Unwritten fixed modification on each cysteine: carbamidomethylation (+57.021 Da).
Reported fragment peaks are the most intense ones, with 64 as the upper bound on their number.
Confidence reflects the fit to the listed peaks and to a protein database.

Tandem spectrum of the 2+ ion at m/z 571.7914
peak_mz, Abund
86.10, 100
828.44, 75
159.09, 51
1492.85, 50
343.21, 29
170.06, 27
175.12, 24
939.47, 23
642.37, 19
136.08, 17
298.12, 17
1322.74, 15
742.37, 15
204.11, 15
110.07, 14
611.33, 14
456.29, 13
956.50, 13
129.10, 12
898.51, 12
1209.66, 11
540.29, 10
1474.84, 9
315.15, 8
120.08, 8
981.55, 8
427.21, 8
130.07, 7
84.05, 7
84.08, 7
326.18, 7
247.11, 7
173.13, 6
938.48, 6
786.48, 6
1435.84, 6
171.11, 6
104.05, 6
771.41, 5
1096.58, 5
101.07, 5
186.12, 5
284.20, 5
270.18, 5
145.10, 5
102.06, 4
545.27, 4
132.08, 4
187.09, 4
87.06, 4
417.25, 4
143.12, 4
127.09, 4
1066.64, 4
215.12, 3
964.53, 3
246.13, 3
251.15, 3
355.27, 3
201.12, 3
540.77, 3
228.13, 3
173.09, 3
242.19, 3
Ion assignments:
y1 175.12
y3 343.21
y4 456.29
y5 642.37
y6 771.41
y7 828.44
y8 956.50
b2 315.15
y3-17 326.18
y8-18 938.48
y8-17 939.47
b2-17 298.12
immonium E-18 84.05
immonium L/I 86.10
immonium Q 101.07
immonium E 102.06
immonium W 159.09
Putative IDs:
#1 WQGEWLPAR: 99%
Theoretical neutral mass: 1141.5669 Da
Mass error: +1.2 ppm
Bonds covered: 7 of 8
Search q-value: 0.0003
Taxon: Enterobacter cloacae
Order not shown by the fragments: P7-A8

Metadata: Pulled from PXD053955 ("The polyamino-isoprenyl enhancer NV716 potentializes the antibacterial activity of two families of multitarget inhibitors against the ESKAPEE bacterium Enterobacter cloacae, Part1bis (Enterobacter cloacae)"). The sample material stems from Enterobacter cloacae. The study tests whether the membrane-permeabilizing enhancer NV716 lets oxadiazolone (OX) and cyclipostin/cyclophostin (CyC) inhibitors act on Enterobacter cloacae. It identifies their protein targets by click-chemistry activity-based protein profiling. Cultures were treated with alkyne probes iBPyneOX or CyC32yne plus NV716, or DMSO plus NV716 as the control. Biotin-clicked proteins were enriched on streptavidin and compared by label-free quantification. Experimental condition: strain: ATCC 23355; material: cell lysate; extract: streptavidin enrichment of click-labelled proteins. Proteolysis: trypsin. Note that the instrument was Q Exactive Plus. Fragment m/z values are singly charged equivalents where a charge could be assigned, and as recorded otherwise.